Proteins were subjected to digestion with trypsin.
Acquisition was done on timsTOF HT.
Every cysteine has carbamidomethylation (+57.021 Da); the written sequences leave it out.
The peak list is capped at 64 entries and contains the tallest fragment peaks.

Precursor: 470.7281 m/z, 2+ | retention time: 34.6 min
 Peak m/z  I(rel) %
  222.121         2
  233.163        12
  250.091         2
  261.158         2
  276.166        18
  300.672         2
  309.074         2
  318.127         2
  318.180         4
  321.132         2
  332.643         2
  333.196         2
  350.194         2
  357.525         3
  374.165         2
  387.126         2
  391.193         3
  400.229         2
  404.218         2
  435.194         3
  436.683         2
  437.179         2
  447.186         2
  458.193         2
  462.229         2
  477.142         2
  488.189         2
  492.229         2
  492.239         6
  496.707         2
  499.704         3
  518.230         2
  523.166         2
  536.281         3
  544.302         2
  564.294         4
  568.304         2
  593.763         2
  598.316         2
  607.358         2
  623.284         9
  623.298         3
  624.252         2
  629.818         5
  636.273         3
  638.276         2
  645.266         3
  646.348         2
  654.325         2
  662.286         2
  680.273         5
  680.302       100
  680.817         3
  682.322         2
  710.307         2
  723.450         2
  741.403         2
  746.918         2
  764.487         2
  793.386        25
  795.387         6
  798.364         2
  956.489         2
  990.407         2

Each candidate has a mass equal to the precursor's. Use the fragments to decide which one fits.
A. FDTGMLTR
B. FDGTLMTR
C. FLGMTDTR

FLGMTDTR, option C. The b and y ion matches total 2 for A, 2 for B and 8 for C.

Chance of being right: 0.99
Fragment assignments:
* 233.16 = a2
* 261.16 = b2
* 276.17 = y2
* 318.13 = internal-TDT
* 318.18 = b3
* 374.17 = y3-NH3
* 391.19 = y3
* 492.24 = y4
* 623.28 = y5
* 662.29 = y6-H2O
* 680.30 = y6
* 793.39 = y7